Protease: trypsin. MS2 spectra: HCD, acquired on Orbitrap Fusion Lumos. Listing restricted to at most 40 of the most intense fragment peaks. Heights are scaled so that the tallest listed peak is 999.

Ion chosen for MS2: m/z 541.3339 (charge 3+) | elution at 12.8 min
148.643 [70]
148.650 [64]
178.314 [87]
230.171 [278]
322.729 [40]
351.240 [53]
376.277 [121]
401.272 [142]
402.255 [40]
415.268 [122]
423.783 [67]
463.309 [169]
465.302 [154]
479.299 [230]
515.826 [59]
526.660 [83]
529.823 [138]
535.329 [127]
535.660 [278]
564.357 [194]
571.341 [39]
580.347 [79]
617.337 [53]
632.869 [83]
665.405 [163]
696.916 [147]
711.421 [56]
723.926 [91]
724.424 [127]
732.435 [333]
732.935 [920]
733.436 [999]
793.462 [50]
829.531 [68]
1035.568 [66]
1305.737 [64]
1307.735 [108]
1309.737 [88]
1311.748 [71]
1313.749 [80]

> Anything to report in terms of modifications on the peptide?
Yes, as follows: a TMT 6/10/11-plex tag on the N-terminus, a TMT 6/10/11-plex tag on K1 and a TMT 6/10/11-plex tag on K9.

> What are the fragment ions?
230.171 = cleaved tag; 535.660 = prec-NH3 3+; 479.299 = b5 2+; 564.357 = y3; 463.309 = y2; 665.405 = y4; 529.823 = b6 2+; 535.329 = prec-H2O 3+; 415.268 = b4 2+; 376.277 = y1; 580.347 = b7 2+; 829.531 = b4; 1035.568 = y8; 351.240 = b3 2+; 793.462 = y5; 322.729 = b2 2+; 571.341 = b7-H2O 2+

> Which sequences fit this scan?
[+229.1629]-K[+229.1629]GGQQTTSK[+229.1629]
ID confidence: high, 99%

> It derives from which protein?
At1g70770 (F15H11.2, Q9S791), residues 258 to 266; it is shared, with other genes numbering 2.